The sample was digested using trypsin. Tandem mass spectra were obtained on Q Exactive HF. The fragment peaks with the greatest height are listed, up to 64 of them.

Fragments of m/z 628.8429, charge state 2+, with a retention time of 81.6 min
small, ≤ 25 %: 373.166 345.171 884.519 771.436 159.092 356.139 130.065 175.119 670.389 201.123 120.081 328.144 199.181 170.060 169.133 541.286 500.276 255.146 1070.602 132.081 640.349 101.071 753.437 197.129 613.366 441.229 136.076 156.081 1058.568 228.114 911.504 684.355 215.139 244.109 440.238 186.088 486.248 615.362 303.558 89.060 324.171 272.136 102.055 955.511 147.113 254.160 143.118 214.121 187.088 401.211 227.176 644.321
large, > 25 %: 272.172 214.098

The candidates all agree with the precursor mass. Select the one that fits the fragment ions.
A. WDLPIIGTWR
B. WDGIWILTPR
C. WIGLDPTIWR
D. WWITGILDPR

It is D, WWITGILDPR.

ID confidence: secure
Annotation: imm(W) (159.092), y(1) (175.119), internal-IT-H2O (197.129), internal-IL-CO (199.181), internal-IT (215.139), internal-IL (227.176), y(2)-H2O (254.160), y(2)-NH3 (255.146), y(2) (272.172), a(2) (345.171), b(2) (373.166), b(3) (486.248), y(5) (613.366), b(5) (644.321), y(6) (670.389), y(7) (771.436), y(8) (884.519), y(9) (1070.602)
Probable second peptide in the scan: DLPVTEAVFSALVTGHAR, charge 3, m/z 628.34; its peaks: y(4) (440.238), y(5) (541.286), y(6) (640.349), y(7) (753.437), y(9) (911.504), y(10) (1058.568)